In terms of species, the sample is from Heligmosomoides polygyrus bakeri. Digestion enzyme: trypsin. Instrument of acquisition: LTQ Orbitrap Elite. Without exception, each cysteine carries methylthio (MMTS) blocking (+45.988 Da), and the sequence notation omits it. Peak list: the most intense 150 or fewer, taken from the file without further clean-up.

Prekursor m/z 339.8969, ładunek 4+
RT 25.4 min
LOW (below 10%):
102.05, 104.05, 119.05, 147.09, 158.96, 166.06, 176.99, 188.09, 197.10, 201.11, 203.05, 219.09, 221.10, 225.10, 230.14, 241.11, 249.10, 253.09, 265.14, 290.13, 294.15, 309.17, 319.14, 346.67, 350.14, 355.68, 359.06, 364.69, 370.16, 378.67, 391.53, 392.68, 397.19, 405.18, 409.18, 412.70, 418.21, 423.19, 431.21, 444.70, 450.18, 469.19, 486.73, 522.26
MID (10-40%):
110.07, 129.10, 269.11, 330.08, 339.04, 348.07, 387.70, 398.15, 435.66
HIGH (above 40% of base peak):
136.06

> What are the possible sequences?
- MHEANDHVEM(+15.99)K (prob. 0.99)

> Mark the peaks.
y2 294.15; y3 423.19; y4 522.26; y7(2+) 444.70; y10(3+) 409.18; b2 269.11; b3 398.15; b4 469.19; y3-H2O 405.18; y6-H2O(2+) 378.67; a2 241.11; a3 370.16; immonium E 102.05; immonium M 104.05; immonium H 110.07

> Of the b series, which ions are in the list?
b2, b3 and b4.

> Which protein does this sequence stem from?
F-BAR domain-containing protein (HPBE_LOCUS9834, A0A3P7ZEG5), residues 496 to 506.